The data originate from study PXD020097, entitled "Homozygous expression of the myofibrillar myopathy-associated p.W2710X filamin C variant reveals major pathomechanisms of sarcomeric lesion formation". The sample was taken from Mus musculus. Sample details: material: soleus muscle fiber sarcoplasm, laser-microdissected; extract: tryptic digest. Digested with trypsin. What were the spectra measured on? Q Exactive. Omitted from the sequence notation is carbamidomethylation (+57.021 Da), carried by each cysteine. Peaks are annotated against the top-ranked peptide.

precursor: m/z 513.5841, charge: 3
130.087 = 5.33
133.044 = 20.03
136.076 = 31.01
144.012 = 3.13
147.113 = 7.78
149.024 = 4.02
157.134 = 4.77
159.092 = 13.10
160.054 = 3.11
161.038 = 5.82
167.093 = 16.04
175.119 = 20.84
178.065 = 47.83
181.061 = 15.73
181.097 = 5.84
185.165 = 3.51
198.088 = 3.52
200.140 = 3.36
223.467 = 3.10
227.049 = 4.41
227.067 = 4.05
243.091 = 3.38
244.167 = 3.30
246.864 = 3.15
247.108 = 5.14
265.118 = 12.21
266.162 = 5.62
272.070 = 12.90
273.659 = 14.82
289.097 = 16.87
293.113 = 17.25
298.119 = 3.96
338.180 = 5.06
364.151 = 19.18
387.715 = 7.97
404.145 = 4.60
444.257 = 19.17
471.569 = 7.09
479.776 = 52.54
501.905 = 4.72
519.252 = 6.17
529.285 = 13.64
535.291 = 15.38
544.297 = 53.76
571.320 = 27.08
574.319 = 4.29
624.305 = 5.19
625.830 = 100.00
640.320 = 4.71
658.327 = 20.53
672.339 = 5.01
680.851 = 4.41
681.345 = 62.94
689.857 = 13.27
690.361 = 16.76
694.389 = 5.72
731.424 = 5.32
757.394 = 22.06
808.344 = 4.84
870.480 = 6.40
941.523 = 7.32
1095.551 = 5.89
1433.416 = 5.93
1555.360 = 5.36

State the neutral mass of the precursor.
In daltons, 1537.730, from (m/z − 1.00728) × 3.

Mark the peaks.
y1 +R: 175.12
y4^2 +TNR: 273.66
y5^2 +E: 338.18
y6^2 +V: 387.72
y7^2 +L: 444.26
y8^2 +A: 479.78
y9^2 +E: 544.30
y10^2 +Y: 625.83
y11^2 +Q: 689.86
b2 +CQ: 289.10
y4-17: 529.29
y5-17: 658.33
y6-17: 757.39
y7-17: 870.48
y8-17: 941.52
y9-18^2: 535.29
y11-18^2: 680.85
y11-17^2: 681.35
b2-17: 272.07
a1: 133.04
internal-YE-28: 265.12
internal-YE: 293.11
internal-YEA: 364.15
immonium Y: 136.08
y11^2+i: 690.36

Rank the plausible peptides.
CQYEALVETNRR
How sure: confident

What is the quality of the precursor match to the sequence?
The m/z should be 513.5842 in theory, so the error is -0.2 ppm.

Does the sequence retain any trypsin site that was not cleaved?
1 found, after R11.

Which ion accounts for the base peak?
Ion y10^2 is the peak at m/z 625.830: the last 10 residues (YEALVETNRR), charge 2+.

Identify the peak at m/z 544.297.
Peak m/z 544.297 -> y9^2: the last 9 residues (EALVETNRR), charge 2+.